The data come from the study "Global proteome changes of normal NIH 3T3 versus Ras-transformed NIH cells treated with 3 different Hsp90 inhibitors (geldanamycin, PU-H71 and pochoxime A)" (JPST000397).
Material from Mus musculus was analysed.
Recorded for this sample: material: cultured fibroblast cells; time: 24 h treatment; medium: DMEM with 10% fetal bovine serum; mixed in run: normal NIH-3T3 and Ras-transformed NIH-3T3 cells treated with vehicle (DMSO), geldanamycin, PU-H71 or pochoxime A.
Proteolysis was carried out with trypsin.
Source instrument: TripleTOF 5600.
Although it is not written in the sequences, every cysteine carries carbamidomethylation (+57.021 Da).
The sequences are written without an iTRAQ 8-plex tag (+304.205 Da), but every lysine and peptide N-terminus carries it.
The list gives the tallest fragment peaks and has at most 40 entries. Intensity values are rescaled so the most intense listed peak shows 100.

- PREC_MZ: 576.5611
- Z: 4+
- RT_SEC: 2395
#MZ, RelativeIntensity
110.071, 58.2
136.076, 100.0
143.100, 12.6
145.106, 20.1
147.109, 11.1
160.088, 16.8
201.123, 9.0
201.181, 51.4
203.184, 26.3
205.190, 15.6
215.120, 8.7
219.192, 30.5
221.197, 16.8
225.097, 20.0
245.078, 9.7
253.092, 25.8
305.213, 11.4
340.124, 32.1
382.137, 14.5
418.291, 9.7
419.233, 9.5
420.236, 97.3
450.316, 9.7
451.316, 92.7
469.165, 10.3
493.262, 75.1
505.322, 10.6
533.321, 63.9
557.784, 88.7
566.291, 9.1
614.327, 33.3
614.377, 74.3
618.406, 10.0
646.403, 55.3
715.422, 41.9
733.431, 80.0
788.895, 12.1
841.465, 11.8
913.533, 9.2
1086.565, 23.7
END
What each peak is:
451.316  y1 +K
614.377  y2 +Y
420.236  b1 +D
533.321  b2 +L
646.403  b3 +I
733.431  b4 +S
493.262  b6(2+) +HD
557.784  b7(2+) +E
614.327  b8(2+) +L
788.895  b11(2+) +FSD
715.422  b4-18
505.322  a2
618.406  a3
201.123  internal IS
225.097  internal SH
253.092  internal HD
340.124  internal SHD
469.165  internal SHDE
110.071  imm(H)
136.076  imm(Y)
305.213  tag ion
Candidates:
- DLISHDELFSDIYK, 99%
PTMs: only the fixed ones; Calculated monoisotopic mass: 2302.2306 Da; Explained intensity: 76%; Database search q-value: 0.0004; Precursor neutral mass: 2302.215 Da; Order not shown by the fragments: H5-D6, F9-D11